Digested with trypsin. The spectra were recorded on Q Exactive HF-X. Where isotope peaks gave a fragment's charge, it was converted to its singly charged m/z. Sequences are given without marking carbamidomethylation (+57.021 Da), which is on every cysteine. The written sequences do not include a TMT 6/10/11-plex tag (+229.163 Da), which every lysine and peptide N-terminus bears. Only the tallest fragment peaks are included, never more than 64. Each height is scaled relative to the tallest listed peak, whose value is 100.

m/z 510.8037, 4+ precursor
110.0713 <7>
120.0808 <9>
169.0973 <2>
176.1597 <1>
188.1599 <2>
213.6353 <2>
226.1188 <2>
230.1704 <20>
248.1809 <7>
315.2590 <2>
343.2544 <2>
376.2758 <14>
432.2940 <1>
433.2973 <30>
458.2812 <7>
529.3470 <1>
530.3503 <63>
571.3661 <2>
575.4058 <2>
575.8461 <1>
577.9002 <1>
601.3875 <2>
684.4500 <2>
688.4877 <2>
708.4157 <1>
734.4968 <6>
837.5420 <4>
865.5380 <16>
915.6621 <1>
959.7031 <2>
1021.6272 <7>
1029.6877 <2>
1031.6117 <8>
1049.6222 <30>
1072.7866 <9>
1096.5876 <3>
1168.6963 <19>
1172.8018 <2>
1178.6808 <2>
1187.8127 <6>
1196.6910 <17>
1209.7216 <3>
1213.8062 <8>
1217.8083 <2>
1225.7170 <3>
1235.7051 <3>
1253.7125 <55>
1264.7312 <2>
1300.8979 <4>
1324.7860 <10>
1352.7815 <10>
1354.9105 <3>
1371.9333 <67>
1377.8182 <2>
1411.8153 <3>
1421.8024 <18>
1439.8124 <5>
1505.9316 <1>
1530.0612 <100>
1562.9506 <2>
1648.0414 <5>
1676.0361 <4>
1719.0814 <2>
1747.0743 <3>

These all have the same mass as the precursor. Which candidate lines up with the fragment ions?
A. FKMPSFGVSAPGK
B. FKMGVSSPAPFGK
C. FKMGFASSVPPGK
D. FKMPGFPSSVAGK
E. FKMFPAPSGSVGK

A

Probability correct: 0.99
Labelled peaks:
m/z 376.2758: y1
m/z 433.2973: y2
m/z 530.3503: y3
m/z 601.3875: y4
m/z 734.4968: b2
m/z 865.5380: b3
m/z 1049.6222: b5
m/z 1196.6910: b6
m/z 1253.7125: b7
m/z 1352.7815: b8
m/z 1439.8124: b9
m/z 1031.6117: b5-H2O
m/z 1178.6808: b6-H2O
m/z 1235.7051: b7-H2O
m/z 1421.8024: b9-H2O
m/z 837.5420: a3
m/z 1021.6272: a5
m/z 1168.6963: a6
m/z 1225.7170: a7
m/z 1324.7860: a8
m/z 1411.8153: a9
m/z 169.0973: internal AP
m/z 226.1188: internal APG
m/z 120.0808: immonium F
m/z 230.1704: tag ion